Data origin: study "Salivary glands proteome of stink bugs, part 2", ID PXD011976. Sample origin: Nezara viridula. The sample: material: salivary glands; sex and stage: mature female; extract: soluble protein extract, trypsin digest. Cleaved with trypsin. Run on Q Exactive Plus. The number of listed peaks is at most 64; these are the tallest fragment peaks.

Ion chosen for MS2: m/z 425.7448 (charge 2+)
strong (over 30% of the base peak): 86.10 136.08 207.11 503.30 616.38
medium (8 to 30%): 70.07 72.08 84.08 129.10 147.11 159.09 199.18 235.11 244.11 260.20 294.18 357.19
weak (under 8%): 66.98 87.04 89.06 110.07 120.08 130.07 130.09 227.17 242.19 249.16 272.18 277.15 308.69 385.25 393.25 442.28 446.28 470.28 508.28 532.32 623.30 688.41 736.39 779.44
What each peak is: 147.11 y1 | 260.20 y2 | 446.28 y3 | 503.30 y4 | 616.38 y5 | 308.69 y5++ | 779.44 y6 | 235.11 b2 | 129.10 y1-H2O | 130.09 y1-NH3 | 242.19 y2-H2O | 207.11 a2 | 244.11 int. GW | 249.16 int. YI-CO | 277.15 int. YI | 357.19 int. IGW | 470.28 int. IGWI | 84.08 imm. K-NH3 | 86.10 imm. L/I | 136.08 imm. Y | 159.09 imm. W
Top candidate: AYIGWIK (99%)
Modified residues: none
Chemical formula: C43H63N9O9
Error: +0.2 ppm
Explained intensity: 85%
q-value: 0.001
Precursor neutral mass: 849.475 Da
Cleavage: one end was not made by the enzyme
Order taken from the database: none